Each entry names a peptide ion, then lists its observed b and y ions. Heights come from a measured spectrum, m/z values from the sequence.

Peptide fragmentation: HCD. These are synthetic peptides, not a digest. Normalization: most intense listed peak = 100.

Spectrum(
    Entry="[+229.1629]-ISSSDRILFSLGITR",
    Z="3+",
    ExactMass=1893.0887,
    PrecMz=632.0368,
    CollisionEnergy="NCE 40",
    m_z=[175.119, 276.167, 343.254, 389.251, 430.286, 438.243, 446.272, 494.785, 517.318, 551.327, 559.356, 588.367, 604.350, 624.861, 645.880, 646.388, 668.377, 689.396, 719.377, 724.919, 732.912, 753.430, 776.428, 793.457, 809.972, 860.496, 906.541, 1019.625, 1248.715, 1335.747, 1448.831, 1505.853],
    I=[100.0, 13.3, 31.7, 3.3, 15.0, 45.0, 26.7, 5.0, 18.3, 11.7, 20.0, 73.3, 21.7, 13.3, 3.3, 56.7, 41.7, 5.0, 60.0, 18.3, 6.7, 90.0, 36.7, 81.7, 11.7, 25.0, 68.3, 45.0, 5.0, 3.3, 1.7, 8.3],
    assignment=["y1", "y2", "b1", "y3", "b2", "b6^2+", "y4", "b7^2+", "b3", "b8^2+", "y5", "y10^2+", "b4", "b9^2+", "y11^2+", "y6", "b10^2+", "y12^2+", "b5", "b11^2+", "y13^2+", "b12^2+", "y14^2+", "y7", "b13^2+", "b14^2+", "y8", "y9", "b9", "b10", "b11", "b12"]
)

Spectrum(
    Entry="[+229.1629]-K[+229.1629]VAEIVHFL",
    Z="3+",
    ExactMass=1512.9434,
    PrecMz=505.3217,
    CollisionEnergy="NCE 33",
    m_z=[279.170, 379.270, 416.229, 443.792, 500.334, 549.868, 618.397, 628.382, 886.576, 999.660, 1098.729],
    I=[15.0, 1.0, 5.0, 20.0, 51.0, 100.0, 13.0, 1.0, 1.0, 2.0, 4.0],
    assignment=["y2", "b3^2+", "y3", "b4^2+", "b5^2+", "b6^2+", "b7^2+", "y5", "b4", "b5", "b6"]
)

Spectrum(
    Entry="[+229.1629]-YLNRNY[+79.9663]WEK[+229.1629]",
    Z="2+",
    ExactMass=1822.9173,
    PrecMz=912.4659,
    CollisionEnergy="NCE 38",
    m_z=[376.276, 393.234, 445.756, 505.318, 506.318, 567.271, 602.789, 620.361, 659.811, 660.310, 691.398, 716.353, 724.832, 776.462, 890.505, 934.427, 1048.470, 1133.534, 1204.571, 1319.614, 1448.656],
    I=[100.0, 59.0, 2.0, 25.0, 27.0, 3.0, 7.0, 18.0, 8.0, 5.0, 19.0, 8.0, 6.0, 20.0, 8.0, 7.0, 10.0, 3.0, 2.0, 3.0, 7.0],
    assignment=["y1", "b1", "b5^2+", "y2", "b2", "b6^2+", "y6^2+", "b3", "y7^2+", "b7^2+", "y3", "y8^2+", "b8^2+", "b4", "b5", "y4", "y5", "b6", "y6", "b7", "b8"]
)

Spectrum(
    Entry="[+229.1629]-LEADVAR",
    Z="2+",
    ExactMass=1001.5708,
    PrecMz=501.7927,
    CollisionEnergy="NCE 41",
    m_z=[175.119, 246.156, 343.254, 345.224, 460.251, 472.297, 531.289, 543.334, 658.361, 660.331, 757.429],
    I=[83.0, 6.0, 11.0, 54.0, 2.0, 16.0, 13.0, 11.0, 100.0, 9.0, 16.0],
    assignment=["y1", "y2", "b1", "y3", "y4", "b2", "y5", "b3", "b4", "y6", "b5"]
)

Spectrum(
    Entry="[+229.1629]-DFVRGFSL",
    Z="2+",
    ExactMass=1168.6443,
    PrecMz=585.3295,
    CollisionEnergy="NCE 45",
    m_z=[132.102, 219.134, 345.197, 374.221, 402.732, 476.266, 492.266, 519.782, 579.325, 591.334, 678.393, 825.462],
    I=[26.0, 33.0, 69.0, 29.0, 11.0, 6.0, 100.0, 13.0, 12.0, 50.0, 6.0, 48.0],
    assignment=["y1", "y2", "b1", "b4^2+", "b5^2+", "b6^2+", "b2", "b7^2+", "y5", "b3", "y6", "y7"]
)

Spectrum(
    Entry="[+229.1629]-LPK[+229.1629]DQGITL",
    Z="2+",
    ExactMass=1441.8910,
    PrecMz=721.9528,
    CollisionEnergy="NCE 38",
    m_z=[132.102, 233.150, 343.254, 440.307, 456.800, 520.829, 531.314, 549.340, 550.829, 605.882, 656.405, 912.592, 1003.599, 1040.651, 1097.672, 1100.651],
    I=[1.0, 10.0, 70.0, 2.0, 100.0, 18.0, 1.0, 61.0, 1.0, 39.0, 18.0, 5.0, 2.0, 1.0, 3.0, 47.0],
    assignment=["y1", "y2", "b1", "b2", "b4^2+", "b5^2+", "y5", "b6^2+", "y8^2+", "b7^2+", "b8^2+", "b4", "y7", "b5", "b6", "y8"]
)

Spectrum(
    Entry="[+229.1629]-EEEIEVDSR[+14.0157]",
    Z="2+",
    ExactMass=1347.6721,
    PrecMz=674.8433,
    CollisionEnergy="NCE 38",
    m_z=[189.135, 276.167, 359.213, 391.194, 488.255, 490.262, 617.298, 619.305, 730.382, 732.389, 859.425, 861.431, 958.493, 990.474, 1073.520, 1160.552],
    I=[11.0, 100.0, 10.0, 2.0, 9.0, 6.0, 20.0, 3.0, 13.0, 5.0, 24.0, 5.0, 7.0, 7.0, 45.0, 2.0],
    assignment=["y1", "y2", "b1", "y3", "b2", "y4", "b3", "y5", "b4", "y6", "b5", "y7", "b6", "y8", "b7", "b8"]
)

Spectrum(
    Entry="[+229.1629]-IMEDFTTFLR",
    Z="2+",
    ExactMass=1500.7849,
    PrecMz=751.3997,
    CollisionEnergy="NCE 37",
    m_z=[175.119, 288.203, 343.254, 435.271, 474.295, 536.319, 603.337, 637.367, 718.364, 784.435, 865.433, 899.462, 966.480, 1028.505, 1067.528, 1159.545, 1214.596],
    I=[75.0, 8.0, 60.0, 9.0, 21.0, 8.0, 20.0, 7.0, 100.0, 97.0, 29.0, 24.0, 23.0, 17.0, 27.0, 61.0, 11.0],
    assignment=["y1", "y2", "b1", "y3", "b2", "y4", "b3", "y5", "b4", "y6", "b5", "y7", "b6", "y8", "b7", "y9", "b8"]
)

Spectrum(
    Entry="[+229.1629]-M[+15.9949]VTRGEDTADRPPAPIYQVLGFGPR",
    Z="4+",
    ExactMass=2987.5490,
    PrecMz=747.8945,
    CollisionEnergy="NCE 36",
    m_z=[175.119, 437.251, 476.262, 517.761, 533.283, 603.803, 646.367, 745.436, 756.422, 804.752, 834.473, 838.439, 871.458, 873.494, 927.505, 978.029, 1035.542, 1036.557, 1128.574, 1149.641, 1206.599, 1246.694, 1511.837],
    I=[20.0, 10.0, 10.0, 30.0, 40.0, 10.0, 50.0, 40.0, 30.0, 30.0, 40.0, 10.0, 30.0, 30.0, 20.0, 100.0, 20.0, 50.0, 20.0, 10.0, 10.0, 40.0, 20.0],
    assignment=["y1", "y8^2+", "y4", "b7^2+", "y5", "b9^2+", "y6", "y7", "y14^2+", "y22^3+", "y15^2+", "b21^3+", "y24^3+", "y8", "y17^2+", "y18^2+", "y19^2+", "y9", "y21^2+", "y10", "b9", "y11", "y14"]
)

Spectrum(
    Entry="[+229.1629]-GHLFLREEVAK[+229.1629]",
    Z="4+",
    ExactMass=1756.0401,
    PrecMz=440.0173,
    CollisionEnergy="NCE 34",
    m_z=[212.629, 224.160, 269.171, 287.192, 342.705, 361.548, 376.276, 399.247, 404.563, 424.251, 437.585, 447.313, 477.298, 480.787, 537.335, 541.819, 546.381, 606.340, 610.864, 655.875, 667.406, 684.403, 691.393, 804.466],
    I=[18.0, 2.0, 6.0, 12.0, 4.0, 2.0, 34.0, 1.0, 18.0, 85.0, 2.0, 50.0, 2.0, 6.0, 54.0, 4.0, 7.0, 41.0, 100.0, 7.0, 19.0, 1.0, 1.0, 3.0],
    assignment=["b2^2+", "y2^2+", "b3^2+", "b1", "b4^2+", "b7^3+", "y1", "b5^2+", "b8^3+", "b2", "b9^3+", "y2", "b6^2+", "y6^2+", "b3", "b7^2+", "y3", "b8^2+", "y8^2+", "b9^2+", "y9^2+", "b4", "b10^2+", "y5"]
)

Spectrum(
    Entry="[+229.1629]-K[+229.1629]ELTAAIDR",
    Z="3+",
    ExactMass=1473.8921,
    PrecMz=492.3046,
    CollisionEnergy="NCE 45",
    m_z=[175.119, 290.146, 294.218, 358.739, 403.230, 415.281, 465.805, 474.267, 501.323, 536.842, 545.304, 587.428, 646.352, 650.897, 716.471, 759.436, 888.479, 930.602, 1001.640, 1072.677],
    I=[100.0, 5.0, 6.0, 34.0, 4.0, 19.0, 40.0, 6.0, 26.0, 8.0, 9.0, 2.0, 10.0, 2.0, 3.0, 9.0, 7.0, 2.0, 2.0, 1.0],
    assignment=["y1", "y2", "b1^2+", "b2^2+", "y3", "b3^2+", "b4^2+", "y4", "b5^2+", "b6^2+", "y5", "b1", "y6", "b8^2+", "b2", "y7", "y8", "b4", "b5", "b6"]
)